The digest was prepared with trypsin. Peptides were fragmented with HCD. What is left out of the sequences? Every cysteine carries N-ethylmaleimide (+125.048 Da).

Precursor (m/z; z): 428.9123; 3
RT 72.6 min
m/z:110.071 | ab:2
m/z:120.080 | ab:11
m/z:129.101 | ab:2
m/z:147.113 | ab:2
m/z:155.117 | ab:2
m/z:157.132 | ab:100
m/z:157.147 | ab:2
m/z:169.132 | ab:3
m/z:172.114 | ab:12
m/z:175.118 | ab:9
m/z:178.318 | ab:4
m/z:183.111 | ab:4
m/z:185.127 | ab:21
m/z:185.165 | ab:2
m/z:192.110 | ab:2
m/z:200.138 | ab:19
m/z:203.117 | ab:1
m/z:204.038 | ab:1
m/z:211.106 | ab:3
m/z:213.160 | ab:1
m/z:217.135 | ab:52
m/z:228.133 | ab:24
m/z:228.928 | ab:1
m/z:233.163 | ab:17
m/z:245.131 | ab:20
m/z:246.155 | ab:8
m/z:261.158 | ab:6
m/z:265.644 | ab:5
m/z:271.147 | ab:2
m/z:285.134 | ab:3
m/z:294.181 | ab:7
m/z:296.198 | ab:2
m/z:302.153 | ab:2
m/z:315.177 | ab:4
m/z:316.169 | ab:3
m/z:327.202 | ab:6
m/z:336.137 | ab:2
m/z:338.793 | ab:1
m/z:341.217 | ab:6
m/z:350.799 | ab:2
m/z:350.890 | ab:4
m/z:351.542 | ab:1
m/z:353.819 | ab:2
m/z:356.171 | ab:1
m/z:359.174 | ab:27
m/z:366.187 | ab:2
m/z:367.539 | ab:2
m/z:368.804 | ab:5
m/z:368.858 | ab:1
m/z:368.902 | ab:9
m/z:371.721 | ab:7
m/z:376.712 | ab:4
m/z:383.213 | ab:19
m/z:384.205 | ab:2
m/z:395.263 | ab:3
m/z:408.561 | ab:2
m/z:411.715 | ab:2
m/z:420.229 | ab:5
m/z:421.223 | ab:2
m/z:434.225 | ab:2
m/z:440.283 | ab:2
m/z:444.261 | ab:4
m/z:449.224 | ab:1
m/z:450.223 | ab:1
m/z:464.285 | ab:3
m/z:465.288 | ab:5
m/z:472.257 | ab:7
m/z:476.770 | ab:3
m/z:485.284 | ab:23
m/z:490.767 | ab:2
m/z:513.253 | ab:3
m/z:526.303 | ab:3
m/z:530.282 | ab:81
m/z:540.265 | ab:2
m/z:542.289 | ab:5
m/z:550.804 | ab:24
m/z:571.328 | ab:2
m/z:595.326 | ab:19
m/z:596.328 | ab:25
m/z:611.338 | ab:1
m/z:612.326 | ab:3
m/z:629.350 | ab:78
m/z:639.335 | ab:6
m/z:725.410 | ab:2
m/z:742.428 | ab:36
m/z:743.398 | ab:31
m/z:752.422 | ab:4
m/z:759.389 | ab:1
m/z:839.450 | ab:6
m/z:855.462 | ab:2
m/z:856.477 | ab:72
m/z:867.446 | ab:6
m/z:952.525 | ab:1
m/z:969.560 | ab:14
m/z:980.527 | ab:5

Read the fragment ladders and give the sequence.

Precursor (3+) at m/z 428.9123: neutral mass 1283.715 Da.

y series, read from the C-terminus, starting from water plus a proton (19.018):
y1 175.118: +156.100 = R
y2 246.155: +71.037 = A
y3 383.213: +137.058 = H
y4 530.282: +147.069 = F
y5 629.350: +99.068 = V
y6 742.428: +113.078 = L/I
y7 856.477: +114.049 = N
y8 969.560: +113.083 = L/I
Remaining mass between the last y ion and MH+: 315.16 = residues not identified by this step

b series, read from the N-terminus, beginning at a proton (1.007):
b2 185.127: +184.120 = possibly A + L/I (order not shown)
b3 316.169: +131.042 = M

Together the steps give (184.120 Da)MLNLVFHAR, with each open stretch written as its mass. I and L are not distinguished.

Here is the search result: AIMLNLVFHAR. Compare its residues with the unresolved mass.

AI accounts for the 184.120 gap (calc. 184.121).
Calculated mass 1283.717 Da; observed 1283.715 Da.

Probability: 0.99
Fragment annotation: 110.071 [immonium H]; 120.080 [immonium F]; 157.132 [a2+]; 175.118 [y1+]; 185.127 [b2+]; 185.165 [internal-LV-CO]; 192.110 [y3++]; 200.138 [internal-LN-CO]; 213.160 [internal-LV]; 217.135 [internal-IM-CO]; 228.133 [internal-LN]; 245.131 [internal-IM]; 246.155 [y2+]; 265.644 [y4++]; 285.134 [internal-FH]; 315.177 [y5++]; 316.169 [b3+]; 327.202 [internal-NLV]; 341.217 [internal-LNL]; 356.171 [internal-FHA]; 359.174 [internal-MLN]; 366.187 [y3-NH3+]; 367.539 [y9+++]; 371.721 [y6++]; 383.213 [y3+]; 420.229 [y7-NH3++]; 440.283 [internal-LNLV]; 472.257 [internal-IMLN]; 476.770 [y8-NH3++]; 485.284 [y8++]; 513.253 [y4-NH3+]; 530.282 [y4+]; 542.289 [y9-NH3++]; 550.804 [y9++]; 612.326 [y5-NH3+]; 629.350 [y5+]; 725.410 [y6-NH3+]; 742.428 [y6+]; 839.450 [y7-NH3+]; 856.477 [y7+]; 952.525 [y8-NH3+]; 969.560 [y8+]